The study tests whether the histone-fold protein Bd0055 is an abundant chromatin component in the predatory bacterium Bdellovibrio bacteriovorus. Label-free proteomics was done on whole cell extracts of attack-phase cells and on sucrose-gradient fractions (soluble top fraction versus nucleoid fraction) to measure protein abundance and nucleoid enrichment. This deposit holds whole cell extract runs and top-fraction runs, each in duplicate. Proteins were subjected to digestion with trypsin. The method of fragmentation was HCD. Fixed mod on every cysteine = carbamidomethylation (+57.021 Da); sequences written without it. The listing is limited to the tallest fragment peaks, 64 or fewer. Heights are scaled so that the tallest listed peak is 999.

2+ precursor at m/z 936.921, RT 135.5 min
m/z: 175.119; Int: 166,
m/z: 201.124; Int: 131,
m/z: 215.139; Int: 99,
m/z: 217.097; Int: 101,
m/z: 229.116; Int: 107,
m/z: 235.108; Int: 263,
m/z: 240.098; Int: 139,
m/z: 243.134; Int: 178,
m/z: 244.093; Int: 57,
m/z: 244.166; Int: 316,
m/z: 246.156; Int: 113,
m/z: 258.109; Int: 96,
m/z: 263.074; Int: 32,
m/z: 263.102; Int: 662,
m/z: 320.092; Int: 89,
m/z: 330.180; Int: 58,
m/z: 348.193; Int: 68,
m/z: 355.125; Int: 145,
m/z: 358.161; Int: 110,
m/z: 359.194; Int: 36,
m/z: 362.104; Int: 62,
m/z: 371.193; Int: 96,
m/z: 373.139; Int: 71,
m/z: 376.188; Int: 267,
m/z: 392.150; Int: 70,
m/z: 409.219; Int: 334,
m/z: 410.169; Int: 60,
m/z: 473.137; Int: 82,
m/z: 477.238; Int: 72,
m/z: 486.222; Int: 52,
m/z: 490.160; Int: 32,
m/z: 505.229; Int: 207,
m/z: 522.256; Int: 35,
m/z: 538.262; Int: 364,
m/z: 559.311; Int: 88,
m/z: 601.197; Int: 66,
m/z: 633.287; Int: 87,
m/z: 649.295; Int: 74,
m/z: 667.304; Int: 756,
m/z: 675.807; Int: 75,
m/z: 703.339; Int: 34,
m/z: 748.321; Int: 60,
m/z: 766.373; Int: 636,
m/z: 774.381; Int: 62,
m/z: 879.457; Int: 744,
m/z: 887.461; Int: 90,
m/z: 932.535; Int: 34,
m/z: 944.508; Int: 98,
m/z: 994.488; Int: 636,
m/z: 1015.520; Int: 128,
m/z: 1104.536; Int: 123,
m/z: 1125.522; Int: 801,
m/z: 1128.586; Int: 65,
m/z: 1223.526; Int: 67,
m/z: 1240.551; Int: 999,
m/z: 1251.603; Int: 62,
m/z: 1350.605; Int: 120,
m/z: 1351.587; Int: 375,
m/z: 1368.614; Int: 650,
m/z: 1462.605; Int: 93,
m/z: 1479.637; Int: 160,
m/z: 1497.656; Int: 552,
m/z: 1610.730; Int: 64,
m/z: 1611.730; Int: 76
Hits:
* FDIEQDMDLVEEYAR, 50%
* FDLEQDMDLVEEYAR, 50%
Measured neutral mass: 1871.827 Da
Fragment ions under the best match: 175.119: y1, 246.156: y2, 409.219: y3, 538.262: y4, 667.304: y5, 766.373: y6, 879.457: y7, 994.488: y8, 1125.522: y9, 1240.551: y10, 1368.614: y11, 1497.656: y12, 1610.730: y13, 263.102: b2, 376.188: b3, 505.229: b4, 633.287: b5, 748.321: b6, 649.295: y5-18, 1223.526: y10-17, 1350.605: y11-18, 1351.587: y11-17, 675.807: y11-18^2, 1479.637: y12-18, 235.108: a2, 348.193: a3, 477.238: a4, 215.139: int IE-28, 240.098: int EQ-18, 243.134: int IE, 244.093: int QD, 258.109: int EQ, 358.161: int DIE, 362.104: int DMD, 371.193: int IEQ, 486.222: int DIEQ, 490.160: int QDMD, 1611.730: y13 iso1